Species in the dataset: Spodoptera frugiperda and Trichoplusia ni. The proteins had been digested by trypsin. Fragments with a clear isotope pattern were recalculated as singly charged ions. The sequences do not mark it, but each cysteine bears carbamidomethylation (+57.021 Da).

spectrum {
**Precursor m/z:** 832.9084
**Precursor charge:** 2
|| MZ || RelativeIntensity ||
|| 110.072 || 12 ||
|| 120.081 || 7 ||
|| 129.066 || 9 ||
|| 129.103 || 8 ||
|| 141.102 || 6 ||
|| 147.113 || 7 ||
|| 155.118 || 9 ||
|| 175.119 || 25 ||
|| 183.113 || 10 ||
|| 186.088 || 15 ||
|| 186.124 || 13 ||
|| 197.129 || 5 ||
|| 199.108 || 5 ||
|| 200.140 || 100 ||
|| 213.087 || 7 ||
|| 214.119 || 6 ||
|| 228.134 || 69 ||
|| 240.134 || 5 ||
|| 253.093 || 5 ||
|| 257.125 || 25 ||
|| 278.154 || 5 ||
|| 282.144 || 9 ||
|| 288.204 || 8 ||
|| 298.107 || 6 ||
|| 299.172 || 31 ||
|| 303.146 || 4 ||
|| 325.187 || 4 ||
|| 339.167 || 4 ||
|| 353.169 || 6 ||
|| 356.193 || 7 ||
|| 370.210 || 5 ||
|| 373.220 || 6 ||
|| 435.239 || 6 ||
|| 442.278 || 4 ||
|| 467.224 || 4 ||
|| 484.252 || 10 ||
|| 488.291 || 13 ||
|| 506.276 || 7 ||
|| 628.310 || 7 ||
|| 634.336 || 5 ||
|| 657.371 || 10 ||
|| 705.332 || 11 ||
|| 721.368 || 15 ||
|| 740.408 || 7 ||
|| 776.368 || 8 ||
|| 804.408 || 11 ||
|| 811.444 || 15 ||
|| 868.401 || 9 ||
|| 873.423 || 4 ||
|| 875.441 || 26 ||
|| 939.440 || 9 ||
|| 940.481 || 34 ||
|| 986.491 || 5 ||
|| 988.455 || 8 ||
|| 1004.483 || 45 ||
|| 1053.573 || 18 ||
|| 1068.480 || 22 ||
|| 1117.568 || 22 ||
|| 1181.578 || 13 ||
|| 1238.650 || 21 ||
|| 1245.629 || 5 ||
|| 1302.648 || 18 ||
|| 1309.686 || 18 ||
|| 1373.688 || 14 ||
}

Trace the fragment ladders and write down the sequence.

The uncharged mass of the precursor at m/z 832.9084 (2+) is 1663.802 Da.

In the y series, reading runs from the C-terminus and begins at water plus a proton (19.018):
y1 175.119: +156.101 = R
y2 288.204: +113.085 = L/I
y3 435.239: +147.035 = M(+15.99)
y4 506.276: +71.037 = A
y5 634.336: +128.060 = Q
y6 721.368: +87.032 = S
y7 868.401: +147.033 = M(+15.99)
y8 939.440: +71.039 = A
y9 1068.480: +129.040 = E
Gap between the last y ion and the whole peptide (MH+): 596.33 = a gap, not read here

b series | from N-terminus | start H+ (1.007):
b2 228.134: +227.127 = a gap that may be A + R, or L/I + N, or Q + V (this step gives no order)
b3 299.172: +71.038 = A
b4 356.193: +57.021 = G
b5 484.252: +128.059 = Q

Between the cleavages of b 484.252 and y 1068.480, by the precursor mass: 113.08 = L/I

These steps get as far as <gap 227.127>AGQLEAM[+15.9949]SQAM[+15.9949]LR, leaving the gaps open. Mass does not tell L from I, so L stands for either.

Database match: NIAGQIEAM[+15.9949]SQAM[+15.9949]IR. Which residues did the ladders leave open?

227.127 Da is NI, whose residues add up to 227.127.
The peptide's calculated mass is 1663.802 Da.

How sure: 0.99
Fragment assignments: y1 (175.119), y2 (288.204), y3 (435.239), y4 (506.276), y5 (634.336), y6 (721.368), y7 (868.401), y8 (939.440), y9 (1068.480), b2 (228.134), b3 (299.172), b4 (356.193), b5 (484.252), y4-CH4SO (442.278), y6-CH4SO (657.371), y7-CH4SO (804.408), y8-CH4SO (875.441), y9-CH4SO (1004.483), y10-CH4SO (1117.568), y11-CH4SO (1245.629), y12-CH4SO (1302.648), y13-CH4SO (1373.688), b3-NH3 (282.144), b4-NH3 (339.167), b5-NH3 (467.224), a2 (200.140), internal-AG (129.066), internal-GQ (186.088), internal-AGQ (257.125), internal-IAGQ (370.210)